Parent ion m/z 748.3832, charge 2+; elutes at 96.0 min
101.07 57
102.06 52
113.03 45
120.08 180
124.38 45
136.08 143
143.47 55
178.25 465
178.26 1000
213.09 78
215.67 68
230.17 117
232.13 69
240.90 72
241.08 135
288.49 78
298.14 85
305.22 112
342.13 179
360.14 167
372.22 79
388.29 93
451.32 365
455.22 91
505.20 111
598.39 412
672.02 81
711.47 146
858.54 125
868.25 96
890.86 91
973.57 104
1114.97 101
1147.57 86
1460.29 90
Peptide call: [+42.0106]-SETYDFLFK[+304.2071] - good
Cleavages seen: 6 of 8; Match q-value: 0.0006; Protein: Ras-related protein Rab-4A (Rab4a, P56371); Protein's organism: Mus musculus; Measured neutral mass: 1494.752 Da; Residues whose order the peaks leave open: S1-T3
Annotation: 598.39 y2; 451.32 y1; 120.08 immonium F; 342.13 b3-H2O; 360.14 b3; 711.47 y3; 136.08 immonium Y; 241.08 b2-H2O; 858.54 y4; 305.22 tag ion; 505.20 b4-H2O; 973.57 y5; 102.06 a1

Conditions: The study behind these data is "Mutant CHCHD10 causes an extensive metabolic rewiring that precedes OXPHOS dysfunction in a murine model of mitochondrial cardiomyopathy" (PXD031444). This one is from Mus musculus. The sample: material: heart. The peptides come from proteins digested with trypsin. Setup: Orbitrap Fusion Lumos, HCD.